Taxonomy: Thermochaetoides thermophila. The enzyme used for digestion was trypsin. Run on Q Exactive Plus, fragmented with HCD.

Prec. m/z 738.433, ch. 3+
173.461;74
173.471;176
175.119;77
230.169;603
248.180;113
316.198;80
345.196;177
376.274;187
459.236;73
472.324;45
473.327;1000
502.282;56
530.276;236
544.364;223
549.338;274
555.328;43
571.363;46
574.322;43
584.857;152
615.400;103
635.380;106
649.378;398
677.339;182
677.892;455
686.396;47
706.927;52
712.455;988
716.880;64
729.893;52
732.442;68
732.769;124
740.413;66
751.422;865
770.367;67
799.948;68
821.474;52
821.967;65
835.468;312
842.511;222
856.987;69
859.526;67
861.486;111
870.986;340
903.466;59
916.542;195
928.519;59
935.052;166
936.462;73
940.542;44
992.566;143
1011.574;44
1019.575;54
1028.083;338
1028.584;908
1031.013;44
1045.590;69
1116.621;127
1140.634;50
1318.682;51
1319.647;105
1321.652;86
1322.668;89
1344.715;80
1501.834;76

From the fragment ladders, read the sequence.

A precursor at m/z 738.433 with charge 3+ means a neutral mass of 2212.277 Da.

y-ion ladder, read starting at the C-terminus, from H2O plus a proton (19.018):
y1 376.274: +357.256 = K(+229.16)
y2 473.327: +97.053 = P
y3 544.364: +71.037 = A
y4 615.400: +71.036 = A
y5 712.455: +97.055 = P
y6 859.526: +147.071 = F
y7 916.542: +57.016 = G
y8 1045.590: +129.048 = E
y9 1116.621: +71.031 = A
Final y -> MH+: 1096.66 = a gap, not read here

Starting from a proton (1.007), the b series reads from the N-terminus:
b1 345.196: +344.189 = a gap consistent with D, after taking off the terminal +229.16
b(n) 459.236: +114.040 = a gap consistent with N, or G + G
b(n) 530.276: +71.040 = A
b(n) 740.413: +210.137 = a gap (could be L/I + P, in either order)
b(n) 1501.834: +761.421 = a gap, not read here

From b 740.413, y 1116.621 and the neutral mass: 357.26 = K(+229.16)

Sequence with mass gaps: <344.189><114.040>A<210.137>K(+229.16)AEGFPAAPK(+229.16).

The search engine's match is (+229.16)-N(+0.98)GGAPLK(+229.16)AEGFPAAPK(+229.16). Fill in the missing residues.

344.189 Da is (+229.16)-N(+0.98), whose residues add up to 344.190.
114.040 Da is GG, whose residues add up to 114.043.
210.137 Da is PL, whose residues add up to 210.137.
Its calculated mass is 2212.282 Da, and the precursor gives 2212.277.

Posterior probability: 99%
Annotation:
y1 376.274
y2 473.327
y3 544.364
y4 615.400
y5 712.455
y6 859.526
y7 916.542
y8 1045.590
y9 1116.621
y12^2 842.511
y15^2 935.052
b1 345.196
b3 459.236
b4 530.276
b6 740.413
b7^2 549.338
b8^2 584.857
b9^2 649.378
b10^2 677.892
b11 1501.834
b11^2 751.422
b12^2 799.948
b13^2 835.468
b14^2 870.986
a4 502.282
intact tag 230.169